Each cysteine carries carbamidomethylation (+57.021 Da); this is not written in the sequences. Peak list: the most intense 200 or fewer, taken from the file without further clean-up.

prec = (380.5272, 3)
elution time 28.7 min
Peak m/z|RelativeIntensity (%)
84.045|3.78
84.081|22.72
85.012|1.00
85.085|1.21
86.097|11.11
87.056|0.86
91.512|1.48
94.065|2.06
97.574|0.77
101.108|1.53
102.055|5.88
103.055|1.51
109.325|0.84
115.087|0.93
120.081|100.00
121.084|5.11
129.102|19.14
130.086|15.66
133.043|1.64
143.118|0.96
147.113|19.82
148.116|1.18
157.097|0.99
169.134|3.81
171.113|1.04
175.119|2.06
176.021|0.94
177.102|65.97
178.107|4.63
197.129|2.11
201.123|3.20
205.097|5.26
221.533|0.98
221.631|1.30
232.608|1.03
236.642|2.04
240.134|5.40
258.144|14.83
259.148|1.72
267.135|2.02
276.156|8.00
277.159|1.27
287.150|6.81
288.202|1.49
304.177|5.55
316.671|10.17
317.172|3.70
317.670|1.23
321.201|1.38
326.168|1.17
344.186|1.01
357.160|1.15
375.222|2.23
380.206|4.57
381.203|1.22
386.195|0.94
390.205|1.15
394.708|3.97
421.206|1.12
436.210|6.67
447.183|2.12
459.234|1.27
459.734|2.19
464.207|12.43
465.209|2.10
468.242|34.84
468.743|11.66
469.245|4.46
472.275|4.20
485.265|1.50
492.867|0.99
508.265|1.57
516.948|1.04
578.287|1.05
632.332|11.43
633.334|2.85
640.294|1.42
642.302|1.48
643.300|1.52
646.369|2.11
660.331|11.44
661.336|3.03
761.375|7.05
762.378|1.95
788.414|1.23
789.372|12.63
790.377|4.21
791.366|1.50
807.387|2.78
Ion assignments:
y1 +K	147.113
y2 +E	276.156
y3 +V	375.222
y4 +P	472.275
y4++	236.642
y6 +RC	788.414
y6++	394.708
y7++ +F	468.242
b2 +GF	205.097
b4 +FR	508.265
y1-H2O	129.102
y1-NH3	130.086
y2-H2O	258.144
y6-NH3++	386.195
y7-H2O++	459.234
y7-NH3++	459.734
a2	177.102
internal-PV-CO	169.134
internal-PV	197.129
internal-FR	304.177
internal-CPV	357.160
internal-FRC	464.207
immonium E-H2O	84.045
immonium K-NH3	84.081
immonium K	101.108
immonium E	102.055
immonium F	120.081
immonium C(cam)	133.043
immonium K-NH3 isotope	85.085
immonium F isotope	121.084
y1 isotope	148.116
a2 isotope	178.107
y2-H2O isotope	259.148
y2 isotope	277.159
internal-FRC isotope	465.209
y7++ isotope	468.743
y7++ 2nd isotope	469.245
Best candidate: GFFRCPVEK - 0.99
PTMs: only the fixed ones | Formula: C52H78N14O13S | Calculated monoisotopic mass: 1138.5593 Da | Precursor error: +0.4 ppm | Matched intensity: 72% | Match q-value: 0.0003 | Precursor neutral mass: 1138.560 Da | Order not shown by the fragments: G1-F2

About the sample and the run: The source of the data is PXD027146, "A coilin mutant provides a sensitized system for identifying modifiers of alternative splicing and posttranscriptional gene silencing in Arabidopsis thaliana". The sample analysed here came from Arabidopsis thaliana. Recorded for this sample: strain: Col-0; material: seedlings; time: 2 weeks old. Proteins were digested with trypsin. Run on Q Exactive, fragmented with HCD.